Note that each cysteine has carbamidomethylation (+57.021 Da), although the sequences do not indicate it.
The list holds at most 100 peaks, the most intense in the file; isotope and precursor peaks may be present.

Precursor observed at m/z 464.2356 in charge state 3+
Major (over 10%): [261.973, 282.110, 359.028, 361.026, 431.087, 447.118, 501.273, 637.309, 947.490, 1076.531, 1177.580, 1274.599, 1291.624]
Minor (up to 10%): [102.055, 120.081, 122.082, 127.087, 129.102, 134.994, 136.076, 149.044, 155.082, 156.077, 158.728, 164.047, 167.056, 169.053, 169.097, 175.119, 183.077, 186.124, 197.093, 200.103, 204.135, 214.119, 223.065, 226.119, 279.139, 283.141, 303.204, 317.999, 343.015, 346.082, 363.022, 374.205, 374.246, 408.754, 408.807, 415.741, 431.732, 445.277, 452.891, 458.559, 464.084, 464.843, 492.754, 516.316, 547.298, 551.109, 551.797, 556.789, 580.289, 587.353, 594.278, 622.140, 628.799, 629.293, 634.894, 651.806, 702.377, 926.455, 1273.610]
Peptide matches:
1) VNTEAERELSSR (secure)
Modifications: none; Calculated monoisotopic mass: 1389.6848 Da; Precursor mass error: +0.1 ppm; Share of listed intensity explained: 48%; Cleavages seen: 6 of 11; Source protein: Thioredoxin 2 (trxC, P0AGG6); Taxon: Escherichia coli; Neutral mass: 1389.685 Da; Residues whose order the peaks leave open: A5-E6, R7-S11
Marked peaks:
102.055 → Imm-E
175.119 → y1
186.124 → a2
197.093 → b2-NH3
214.119 → b2
374.205 → y6 2+
458.559 → precursor-NH3 3+
580.289 → y10-H2O 2+
637.309 → y11-H2O 2+
947.490 → y8
1076.531 → y9
1177.580 → y10
1273.610 → y11-H2O
1274.599 → y11-NH3
1291.624 → y11

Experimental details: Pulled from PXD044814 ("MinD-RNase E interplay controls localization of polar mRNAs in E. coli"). The sample under study is from Escherichia coli. The sample: strain: chi1488 (minicell-producing); material: minicells (cell poles); extract: anti-GFP pull-down of MS2-GFP-bound RNA, on-bead tryptic digest. Protease for the digest: trypsin. Mass spectrometer used: Q Exactive Plus. These are deconvoluted peaks, so an ion of higher charge, the precursor included, can appear at its 1+ m/z.